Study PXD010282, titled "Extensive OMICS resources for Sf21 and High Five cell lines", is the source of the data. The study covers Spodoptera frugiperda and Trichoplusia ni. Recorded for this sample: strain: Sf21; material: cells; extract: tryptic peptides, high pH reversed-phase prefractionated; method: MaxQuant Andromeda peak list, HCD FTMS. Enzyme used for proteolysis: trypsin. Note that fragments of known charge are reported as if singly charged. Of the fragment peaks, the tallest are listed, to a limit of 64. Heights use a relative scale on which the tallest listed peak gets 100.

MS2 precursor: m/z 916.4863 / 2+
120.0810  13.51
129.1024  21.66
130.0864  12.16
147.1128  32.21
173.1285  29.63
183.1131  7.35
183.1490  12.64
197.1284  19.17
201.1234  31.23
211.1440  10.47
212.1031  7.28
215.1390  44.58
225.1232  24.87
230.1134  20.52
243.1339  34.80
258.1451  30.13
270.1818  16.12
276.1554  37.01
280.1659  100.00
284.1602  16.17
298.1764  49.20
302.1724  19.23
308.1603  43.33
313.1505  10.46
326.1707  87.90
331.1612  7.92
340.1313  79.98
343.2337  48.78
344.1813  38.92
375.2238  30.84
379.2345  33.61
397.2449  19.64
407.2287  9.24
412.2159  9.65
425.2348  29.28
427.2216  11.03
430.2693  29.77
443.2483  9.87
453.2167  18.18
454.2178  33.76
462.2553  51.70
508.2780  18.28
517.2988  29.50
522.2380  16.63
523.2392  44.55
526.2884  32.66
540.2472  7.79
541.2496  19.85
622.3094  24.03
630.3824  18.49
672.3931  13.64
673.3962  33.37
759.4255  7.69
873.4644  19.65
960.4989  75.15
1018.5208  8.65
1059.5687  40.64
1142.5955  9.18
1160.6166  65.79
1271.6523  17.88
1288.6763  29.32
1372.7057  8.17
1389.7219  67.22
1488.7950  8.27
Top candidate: ELTVTQTVSNELSSPVK [99%]
Chemical formula: C78H134N20O30
Theoretical neutral mass: 1830.9575 Da
Precursor error: +0.3 ppm
Neutral mass: 1830.958 Da
Termini: one end was not made by the enzyme
Peak annotations: 129.1024: y1-H2O+, 130.0864: y1-NH3+, 147.1128: y1+, 173.1285: internal TV-CO, 183.1131: internal TV-H2O, 197.1284: internal PV, 201.1234: internal TV, 212.1031: internal TQ-H2O, 215.1390: a2+, 225.1232: b2-H2O+, 230.1134: internal TQ, 243.1339: b2+, 284.1602: internal SPV, 302.1724: internal TVT, 313.1505: internal TQT-H2O, 326.1707: b3-H2O+, 331.1612: internal TQT, 343.2337: y3+, 344.1813: b3+, 425.2348: b4-H2O+, 430.2693: y4+, 443.2483: b4+, 517.2988: y5+, 526.2884: b5-H2O+, 630.3824: y6+, 759.4255: y7+, 873.4644: y8+, 960.4989: y9+, 1059.5687: y10+, 1142.5955: y11-H2O+, 1160.6166: y11+, 1271.6523: y12-NH3+, 1288.6763: y12+, 1372.7057: y13-NH3+, 1389.7219: y13+, 1488.7950: y14+